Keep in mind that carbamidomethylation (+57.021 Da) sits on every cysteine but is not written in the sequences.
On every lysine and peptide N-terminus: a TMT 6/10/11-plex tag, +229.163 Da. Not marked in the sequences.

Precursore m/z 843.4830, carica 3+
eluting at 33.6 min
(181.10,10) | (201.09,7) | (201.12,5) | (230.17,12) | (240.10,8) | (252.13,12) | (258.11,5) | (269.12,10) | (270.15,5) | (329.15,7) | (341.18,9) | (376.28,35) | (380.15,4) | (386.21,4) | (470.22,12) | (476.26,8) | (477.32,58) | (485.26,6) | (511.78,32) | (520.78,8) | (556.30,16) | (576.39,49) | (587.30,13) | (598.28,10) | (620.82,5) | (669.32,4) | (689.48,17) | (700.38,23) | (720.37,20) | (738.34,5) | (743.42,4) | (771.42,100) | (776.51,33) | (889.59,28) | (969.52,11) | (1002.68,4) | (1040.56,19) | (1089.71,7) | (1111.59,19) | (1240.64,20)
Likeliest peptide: NQDLAPTAAEQASILSLVTK
Match confidence: 0.99
Other contenders: -
Modifications: only the fixed ones | Mass error: +0.3 ppm | Cleavages seen: 15 of 19 | Taxon: Gallus gallus | Precursor neutral mass: 2527.427 Da
Peaks accounted for: 201.09 (int AE); 201.12 (int SI); 230.17 (whole tag); 240.10 (int EQ-H2O); 252.13 (int APT-H2O); 258.11 (int EQ); 270.15 (int APT); 329.15 (int AEQ); 341.18 (int APTA); 376.28 (y1); 470.22 (int PTAAE); 477.32 (y2); 576.39 (y3); 587.30 (b3); 598.28 (int PTAAEQ); 689.48 (y4); 700.38 (b4); 743.42 (a5); 771.42 (b5); 776.51 (y5); 889.59 (y6); 969.52 (b7); 1002.68 (y7); 1040.56 (b8); 1089.71 (y8); 1111.59 (b9); 1240.64 (b10)

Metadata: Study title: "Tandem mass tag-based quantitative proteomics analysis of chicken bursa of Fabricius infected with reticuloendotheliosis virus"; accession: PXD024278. Species: Gallus gallus. Recorded for this sample: strain: specific-pathogen-free chicken; material: bursa of Fabricius; fraction: 5. The digest was prepared with trypsin. Instrument: Q Exactive Plus (fragmentation by HCD).